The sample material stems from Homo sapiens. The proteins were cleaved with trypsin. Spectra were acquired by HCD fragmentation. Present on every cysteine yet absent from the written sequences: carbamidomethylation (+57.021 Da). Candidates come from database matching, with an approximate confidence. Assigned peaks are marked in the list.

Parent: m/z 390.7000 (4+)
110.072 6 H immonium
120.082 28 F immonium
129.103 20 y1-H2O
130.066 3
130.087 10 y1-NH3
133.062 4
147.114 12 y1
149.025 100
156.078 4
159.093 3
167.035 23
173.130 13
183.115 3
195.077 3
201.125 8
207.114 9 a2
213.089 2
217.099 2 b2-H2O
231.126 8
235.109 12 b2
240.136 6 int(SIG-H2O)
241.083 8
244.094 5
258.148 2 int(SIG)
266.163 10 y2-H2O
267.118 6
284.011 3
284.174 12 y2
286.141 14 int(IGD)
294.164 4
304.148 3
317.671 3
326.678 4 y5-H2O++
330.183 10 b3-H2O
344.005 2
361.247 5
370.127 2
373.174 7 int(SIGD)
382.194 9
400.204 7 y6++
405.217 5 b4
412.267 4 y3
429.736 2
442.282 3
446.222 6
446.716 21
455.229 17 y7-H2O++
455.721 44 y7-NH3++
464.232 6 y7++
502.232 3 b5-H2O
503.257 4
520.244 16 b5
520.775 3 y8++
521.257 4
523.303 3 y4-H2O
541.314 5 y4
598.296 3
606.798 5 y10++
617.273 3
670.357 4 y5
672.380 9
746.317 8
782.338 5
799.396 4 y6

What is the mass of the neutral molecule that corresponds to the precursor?
1558.771 Da, which is the difference m/z − 1.00728 multiplied by 4.

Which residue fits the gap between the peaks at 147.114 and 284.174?
Peak-to-peak difference 137.060; matches histidine (H), residue mass 137.059.

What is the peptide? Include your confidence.
1. FSIGDLQEEEKHK (confidence 0.99)

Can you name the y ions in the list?
y1, y2, y3, y4, y5, y6, y7, y8 and y10.

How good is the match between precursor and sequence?
Since the calculated m/z is 390.6980, the error works out to +5.2 ppm.

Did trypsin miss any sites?
Total missed: 1 (after K11).

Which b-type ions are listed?
b2, b4 and b5.